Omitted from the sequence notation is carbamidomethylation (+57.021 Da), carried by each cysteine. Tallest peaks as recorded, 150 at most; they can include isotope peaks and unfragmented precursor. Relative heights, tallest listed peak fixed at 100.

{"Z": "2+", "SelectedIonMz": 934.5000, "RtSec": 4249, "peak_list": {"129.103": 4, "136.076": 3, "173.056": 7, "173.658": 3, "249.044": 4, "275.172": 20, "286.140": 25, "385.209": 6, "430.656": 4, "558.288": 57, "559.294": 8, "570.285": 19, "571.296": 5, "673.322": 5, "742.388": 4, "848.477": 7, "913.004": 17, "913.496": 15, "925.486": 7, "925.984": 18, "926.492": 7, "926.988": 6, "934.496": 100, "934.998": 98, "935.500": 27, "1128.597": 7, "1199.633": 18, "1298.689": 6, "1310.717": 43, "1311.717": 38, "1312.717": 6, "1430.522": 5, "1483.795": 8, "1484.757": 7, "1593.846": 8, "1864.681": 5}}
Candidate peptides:
* [+43.0058]-ELVNAVATVRVDPADGAK | almost certain, 99%
Modified residues: carbamylation on the N-terminus
Precursor error: +2.9 ppm
Bond coverage: 9 of 17
Organism: Homo sapiens
Precursor neutral mass: 1866.985 Da
Stretches of unproven order: N4-A5, T8-V11, P13-D15, G16-K18
Assigned peaks:
129.103 y1-H2O
173.056 b1
275.172 y3
286.140 b2
385.209 b3
558.288 y6
559.294 y6 13C
570.285 b5
673.322 y7
742.388 y15++
848.477 y17++
925.486 precursor-H2O++
925.984 precursor-NH3++
926.492 precursor-NH3++ 13C
926.988 precursor-NH3++ 13C2
934.496 precursor++
934.998 precursor++ 13C
935.500 precursor++ 13C2
1128.597 y11
1199.633 y12
1298.689 y13
1310.717 b12
1311.717 b12 13C
1312.717 b12 13C2
1483.795 y15
1593.846 b15

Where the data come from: The sample analysed here came from Homo sapiens. Sample details: strain: U2OS; extract: His10-SUMO-2 conjugate purification (denaturing). Proteolysis: trypsin. Spectra were acquired by HCD fragmentation.